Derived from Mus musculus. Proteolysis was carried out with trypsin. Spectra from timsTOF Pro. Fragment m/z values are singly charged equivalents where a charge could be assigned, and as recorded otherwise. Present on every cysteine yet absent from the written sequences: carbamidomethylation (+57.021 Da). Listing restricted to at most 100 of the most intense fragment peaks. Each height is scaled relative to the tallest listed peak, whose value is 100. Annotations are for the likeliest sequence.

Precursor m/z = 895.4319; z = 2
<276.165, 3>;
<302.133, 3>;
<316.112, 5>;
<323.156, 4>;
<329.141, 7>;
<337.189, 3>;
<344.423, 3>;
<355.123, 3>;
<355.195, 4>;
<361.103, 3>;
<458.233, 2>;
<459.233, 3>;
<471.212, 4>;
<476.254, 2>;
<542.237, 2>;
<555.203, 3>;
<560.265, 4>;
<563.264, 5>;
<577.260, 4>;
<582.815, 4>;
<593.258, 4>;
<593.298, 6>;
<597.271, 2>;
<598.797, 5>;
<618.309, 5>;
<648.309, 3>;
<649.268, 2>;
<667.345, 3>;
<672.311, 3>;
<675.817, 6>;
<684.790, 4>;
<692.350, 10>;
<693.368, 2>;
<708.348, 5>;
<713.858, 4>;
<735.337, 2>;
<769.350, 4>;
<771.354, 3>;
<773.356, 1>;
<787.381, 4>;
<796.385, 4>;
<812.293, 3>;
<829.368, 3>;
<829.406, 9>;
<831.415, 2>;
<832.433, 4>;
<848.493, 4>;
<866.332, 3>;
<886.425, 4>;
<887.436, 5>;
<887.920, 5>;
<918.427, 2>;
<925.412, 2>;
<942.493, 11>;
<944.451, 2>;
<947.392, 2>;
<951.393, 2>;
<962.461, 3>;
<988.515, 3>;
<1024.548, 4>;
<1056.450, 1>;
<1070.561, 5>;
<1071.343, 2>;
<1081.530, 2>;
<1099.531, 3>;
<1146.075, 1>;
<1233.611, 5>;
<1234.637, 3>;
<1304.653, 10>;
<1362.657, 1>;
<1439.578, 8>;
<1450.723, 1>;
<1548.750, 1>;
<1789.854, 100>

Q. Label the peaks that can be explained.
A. [(276.165, "y2"), (593.298, "y5"), (692.350, "y6"), (708.348, "y12-H2O++"), (829.406, "y7"), (886.425, "prec-H2O++"), (942.493, "y8"), (944.451, "b8-NH3"), (1070.561, "y9"), (1233.611, "y10"), (1304.653, "y11"), (1548.750, "y13"), (1789.854, "prec")]

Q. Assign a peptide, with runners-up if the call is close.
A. LQDEAYQLHVSTETR (confidence 99%)

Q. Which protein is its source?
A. Dystrobrevin alpha (Dtna, A0A1Y7VLZ6), residues 21 to 35.

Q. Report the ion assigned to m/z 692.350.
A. m/z 692.350 is labelled y6, which refers to the last 6 residues (VSTETR), charge 1+.

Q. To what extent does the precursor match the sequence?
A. Theory gives m/z 895.4394; the error is then -8.4 ppm.